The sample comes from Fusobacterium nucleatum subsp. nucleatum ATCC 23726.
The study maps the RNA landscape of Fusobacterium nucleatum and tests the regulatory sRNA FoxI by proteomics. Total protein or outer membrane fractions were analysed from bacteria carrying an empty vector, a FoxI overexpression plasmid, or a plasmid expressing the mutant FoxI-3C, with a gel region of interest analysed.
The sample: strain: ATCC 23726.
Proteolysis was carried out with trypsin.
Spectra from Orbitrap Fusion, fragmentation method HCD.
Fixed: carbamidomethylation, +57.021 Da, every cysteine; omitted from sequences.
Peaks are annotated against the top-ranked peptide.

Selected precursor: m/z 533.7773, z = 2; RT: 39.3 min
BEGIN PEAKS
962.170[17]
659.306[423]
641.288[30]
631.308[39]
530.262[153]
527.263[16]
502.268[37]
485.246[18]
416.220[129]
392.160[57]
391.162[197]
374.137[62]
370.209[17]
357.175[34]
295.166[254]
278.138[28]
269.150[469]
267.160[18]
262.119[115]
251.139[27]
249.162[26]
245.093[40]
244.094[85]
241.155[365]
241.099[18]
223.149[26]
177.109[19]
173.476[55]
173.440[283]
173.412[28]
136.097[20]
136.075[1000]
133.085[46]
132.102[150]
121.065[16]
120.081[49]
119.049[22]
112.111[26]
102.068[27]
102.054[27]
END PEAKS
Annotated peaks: 132.102 = y1, 295.166 = y2, 269.150 = b2, 416.220 = b3, 530.262 = b4, 659.306 = b5, 251.139 = b2-H2O, 241.155 = a2, 502.268 = a4, 631.308 = a5, 244.094 = internal-NE, 262.119 = internal-FN, 357.175 = internal-NEI, 391.162 = internal-FNE, 102.054 = imm E, 120.081 = imm F, 136.075 = imm Y
Top candidate: [+26.0157]-EIFNEIYL
Estimated confidence: 0.45
Competing matches: [+26.0157]-EIFNELYL [0.45]
Leucine and isoleucine cannot be told apart here.